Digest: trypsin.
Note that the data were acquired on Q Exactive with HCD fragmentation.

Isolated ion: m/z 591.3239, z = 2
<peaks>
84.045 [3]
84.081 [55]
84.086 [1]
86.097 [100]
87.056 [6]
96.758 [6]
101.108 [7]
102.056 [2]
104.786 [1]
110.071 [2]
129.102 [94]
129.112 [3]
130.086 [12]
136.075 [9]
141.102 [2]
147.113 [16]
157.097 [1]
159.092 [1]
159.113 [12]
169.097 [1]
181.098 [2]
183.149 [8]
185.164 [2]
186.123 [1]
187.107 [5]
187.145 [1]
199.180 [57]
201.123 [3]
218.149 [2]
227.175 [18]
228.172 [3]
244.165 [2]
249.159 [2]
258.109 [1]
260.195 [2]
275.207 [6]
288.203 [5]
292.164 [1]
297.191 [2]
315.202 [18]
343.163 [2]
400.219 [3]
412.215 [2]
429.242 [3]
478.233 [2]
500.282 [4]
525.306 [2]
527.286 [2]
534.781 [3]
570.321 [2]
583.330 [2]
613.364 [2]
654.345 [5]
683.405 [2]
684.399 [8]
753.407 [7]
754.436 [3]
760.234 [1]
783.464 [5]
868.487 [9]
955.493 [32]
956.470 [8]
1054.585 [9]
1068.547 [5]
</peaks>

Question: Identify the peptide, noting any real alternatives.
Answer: ILSDVESYKK
Confidence: 99%

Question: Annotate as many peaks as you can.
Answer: 84.045 imm(E-H2O); 84.081 imm(K-NH3); 86.097 imm(L/I); 101.108 imm(K); 102.056 imm(E); 129.102 y1-H2O; 130.086 y1-NH3; 136.075 imm(Y); 147.113 y1; 199.180 a2; 201.123 internal LS; 227.175 b2; 275.207 y2; 292.164 internal YK; 429.242 b4; 478.233 y8++; 525.306 y4; 534.781 y9++; 654.345 y5; 753.407 y6; 1068.547 y9

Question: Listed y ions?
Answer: y1, y2, y4, y5, y6, y8 and y9.

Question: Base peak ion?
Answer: m/z 86.097, ion imm(L/I), the immonium ion of leucine or isoleucine.

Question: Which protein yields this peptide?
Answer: Amine oxidase domain-containing protein (TRIADDRAFT_22982, B3RSB6, Trichoplax adhaerens), residues 117 to 126.